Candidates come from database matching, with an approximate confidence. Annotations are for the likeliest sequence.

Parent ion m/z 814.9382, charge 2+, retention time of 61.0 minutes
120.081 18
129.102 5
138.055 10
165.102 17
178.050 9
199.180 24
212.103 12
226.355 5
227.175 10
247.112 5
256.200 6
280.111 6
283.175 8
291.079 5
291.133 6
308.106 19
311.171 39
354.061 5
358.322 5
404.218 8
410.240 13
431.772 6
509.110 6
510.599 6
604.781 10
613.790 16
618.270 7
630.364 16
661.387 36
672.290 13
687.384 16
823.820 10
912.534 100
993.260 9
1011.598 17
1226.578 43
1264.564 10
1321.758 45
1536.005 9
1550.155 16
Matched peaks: 120.081 [F immonium] | 129.102 [y1-H2O] | 212.103 [internal PN] | 280.111 [a2] | 283.175 [internal PK[Carbamidomethyl]] | 308.106 [b2] | 311.171 [internal PNV] | 410.240 [internal PNVV] | 618.270 [b5] | 630.364 [y5] | 661.387 [y11²⁺] | 912.534 [y7] | 1011.598 [y8] | 1321.758 [y11]
Candidate: FC[Carbamidomethyl]PNVVPK[Carbamidomethyl]PLC[Carbamidomethyl]IK, probability 35%

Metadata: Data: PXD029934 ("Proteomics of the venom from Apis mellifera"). organism=Apis mellifera. The enzyme used for digestion was trypsin. The instrument in this experiment was Q Exactive HF-X.